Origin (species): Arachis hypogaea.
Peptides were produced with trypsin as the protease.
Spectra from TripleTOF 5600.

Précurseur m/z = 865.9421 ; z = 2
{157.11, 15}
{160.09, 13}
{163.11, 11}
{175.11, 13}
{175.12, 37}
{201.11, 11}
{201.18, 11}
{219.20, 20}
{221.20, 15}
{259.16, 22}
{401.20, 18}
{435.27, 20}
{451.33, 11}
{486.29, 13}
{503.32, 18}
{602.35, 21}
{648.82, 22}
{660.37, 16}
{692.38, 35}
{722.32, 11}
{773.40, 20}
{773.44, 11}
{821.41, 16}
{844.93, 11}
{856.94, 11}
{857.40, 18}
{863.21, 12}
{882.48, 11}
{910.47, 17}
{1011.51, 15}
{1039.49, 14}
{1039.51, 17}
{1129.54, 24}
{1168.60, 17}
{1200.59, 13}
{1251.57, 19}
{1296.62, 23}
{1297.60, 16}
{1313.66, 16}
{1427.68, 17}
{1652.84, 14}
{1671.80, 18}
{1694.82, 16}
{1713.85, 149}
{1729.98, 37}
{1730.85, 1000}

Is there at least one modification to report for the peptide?
No modification to report.

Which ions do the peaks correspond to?
435.27 y3 +FLR; 692.38 y5 +QE; 821.41 y6 +E; 1129.54 y9 +GNH; 1200.59 y10 +A; 1313.66 y11 +L; 1427.68 y12 +N; 602.35 b5; 773.40 b7 +GN; 910.47 b8 +H; 1039.51 b9 +E; 1296.62 b11 +QE; 648.82 b11(2+); 157.11 y1-H2O; 401.20 b3-NH3; 1011.51 a9; 856.94 prec-H2O(2+)

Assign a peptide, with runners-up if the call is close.
RFNLAGNHEQEFLR (99%)